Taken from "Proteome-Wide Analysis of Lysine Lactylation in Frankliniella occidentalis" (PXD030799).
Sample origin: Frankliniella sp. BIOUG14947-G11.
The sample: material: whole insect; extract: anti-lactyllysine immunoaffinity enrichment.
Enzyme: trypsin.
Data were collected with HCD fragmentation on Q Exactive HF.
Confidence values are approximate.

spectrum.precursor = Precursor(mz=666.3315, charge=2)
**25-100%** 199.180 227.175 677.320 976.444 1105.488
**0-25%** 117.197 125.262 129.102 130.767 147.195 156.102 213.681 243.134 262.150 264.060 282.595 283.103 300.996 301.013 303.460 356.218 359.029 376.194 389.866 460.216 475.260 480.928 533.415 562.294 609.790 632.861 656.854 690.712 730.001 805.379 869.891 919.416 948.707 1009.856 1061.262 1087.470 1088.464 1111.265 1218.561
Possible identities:
#1 IIEGNQDSVNSR: 0.99
Explained intensity: 76% | Cleavages seen: 10 of 11 | Measured neutral mass: 1330.648 Da | Residues the ladder does not order: S11-R12
Peak annotations: 262.150 [y2], 376.194 [y3], 475.260 [y4], 562.294 [y5], 677.320 [y6], 805.379 [y7], 919.416 [y8], 460.216 [y8++], 976.444 [y9], 1105.488 [y10], 1218.561 [y11], 609.790 [y11++], 227.175 [b2], 356.218 [b3], 1087.470 [y10-H2O], 1088.464 [y10-NH3], 199.180 [a2], 243.134 [int(IE)]